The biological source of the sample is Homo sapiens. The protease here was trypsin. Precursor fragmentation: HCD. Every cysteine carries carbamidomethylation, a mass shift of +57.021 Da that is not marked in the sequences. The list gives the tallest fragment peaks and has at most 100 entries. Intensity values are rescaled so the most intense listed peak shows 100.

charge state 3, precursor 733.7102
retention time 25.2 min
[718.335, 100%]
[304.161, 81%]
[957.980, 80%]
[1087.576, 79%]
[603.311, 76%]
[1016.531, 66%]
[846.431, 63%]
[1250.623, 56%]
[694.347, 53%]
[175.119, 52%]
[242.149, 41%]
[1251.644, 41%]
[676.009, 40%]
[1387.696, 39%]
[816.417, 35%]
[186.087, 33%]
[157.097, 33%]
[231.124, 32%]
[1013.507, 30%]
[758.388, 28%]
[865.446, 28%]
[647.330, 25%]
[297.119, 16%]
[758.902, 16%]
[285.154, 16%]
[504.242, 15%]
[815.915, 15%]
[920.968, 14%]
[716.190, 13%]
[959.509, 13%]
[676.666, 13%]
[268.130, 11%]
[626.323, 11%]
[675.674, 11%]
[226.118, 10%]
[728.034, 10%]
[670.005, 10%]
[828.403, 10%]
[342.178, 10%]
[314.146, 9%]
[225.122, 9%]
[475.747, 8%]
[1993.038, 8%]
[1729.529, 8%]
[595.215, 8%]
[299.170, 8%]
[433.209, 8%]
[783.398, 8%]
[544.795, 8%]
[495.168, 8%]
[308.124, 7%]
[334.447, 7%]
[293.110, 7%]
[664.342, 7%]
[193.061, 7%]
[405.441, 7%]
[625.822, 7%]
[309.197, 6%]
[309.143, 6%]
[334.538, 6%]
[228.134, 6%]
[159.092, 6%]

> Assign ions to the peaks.
y(1)	175.12
y(2)	304.16
y(3)	433.21
y(4)	504.24
y(5)	603.31
y(6)	718.34
y(7)	846.43
y(8)	959.51
y(9)	1016.53
y(10)	1087.58
y(11)	1250.62
y(11)++	625.82
y(12)	1387.70
y(12)++	694.35
y(13)++	758.39
y(14)++	815.92
y(15)++	865.45
y(17)++	957.98
b(1)	157.10
b(2)	285.15
b(3)	342.18
y(16)-NH3++	920.97
y(18)-NH3++	1013.51
b(2)-NH3	268.13
precursor-NH3+++	728.03
internal-QG	186.09
internal-QV	228.13
internal-AGL	242.15
internal-QGQ	314.15

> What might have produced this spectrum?
- [Carbamyl]-LQGQVDKHYAGLKDVAEER (99%)

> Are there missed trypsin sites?
2, after K7 and K13.

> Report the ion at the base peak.
m/z 718.335 is due to y(6), that is, the last 6 residues (DVAEER), charge 1+.

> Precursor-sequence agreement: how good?
Expected m/z 733.7099; deviation +0.4 ppm.

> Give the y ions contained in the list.
y1, y2, y3, y4, y5, y6, y7, y8, y9, y10, y11, y12, y13, y14, y15 and y17.